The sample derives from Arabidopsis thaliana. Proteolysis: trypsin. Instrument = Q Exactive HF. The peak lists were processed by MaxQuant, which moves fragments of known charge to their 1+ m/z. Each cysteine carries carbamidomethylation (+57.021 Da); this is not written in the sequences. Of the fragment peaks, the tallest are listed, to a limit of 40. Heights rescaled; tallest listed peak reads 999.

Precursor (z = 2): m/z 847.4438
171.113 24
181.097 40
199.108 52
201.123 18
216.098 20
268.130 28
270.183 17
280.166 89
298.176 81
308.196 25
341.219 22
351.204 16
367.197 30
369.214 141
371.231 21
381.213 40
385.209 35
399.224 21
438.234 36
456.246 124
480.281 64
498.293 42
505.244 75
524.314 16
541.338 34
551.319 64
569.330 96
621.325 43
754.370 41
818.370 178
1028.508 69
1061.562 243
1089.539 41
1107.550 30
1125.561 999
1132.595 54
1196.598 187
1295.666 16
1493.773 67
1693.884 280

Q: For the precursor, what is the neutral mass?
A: Neutral mass = 2 × (m/z − 1.00728) = 1692.873 Da.

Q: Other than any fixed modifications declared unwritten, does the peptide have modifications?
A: Yes, this peptide carries oxidation on M14.

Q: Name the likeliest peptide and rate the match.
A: ISPTVAPPIPSEPM(ox)NK [0.98]

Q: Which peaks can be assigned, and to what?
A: 505.24 (y4); 818.37 (y7); 1028.51 (y9); 1125.56 (y10); 1196.60 (y11); 1295.67 (y12); 1493.77 (y14); 201.12 (b2); 298.18 (b3); 399.22 (b4); 498.29 (b5); 569.33 (b6); 754.37 (y7-CH4SO); 1061.56 (y10-CH4SO); 1107.55 (y10-H2O); 1132.60 (y11-CH4SO); 280.17 (b3-H2O); 381.21 (b4-H2O); 480.28 (b5-H2O); 551.32 (b6-H2O); 270.18 (a3); 371.23 (a4); 541.34 (a6); 1693.88 (parent); 171.11 (int(VA)); 181.10 (int(PT-H2O)); 199.11 (int(PT)); 308.20 (int(PPI)); 369.21 (int(PTVA)); 385.21 (int(SPTV)); 621.33 (int(PPIPSE))

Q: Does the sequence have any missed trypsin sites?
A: None present.

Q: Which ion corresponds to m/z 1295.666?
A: For m/z 1295.666, the assignment is y12: the last 12 residues (VAPPIPSEPMNK), charge 1+.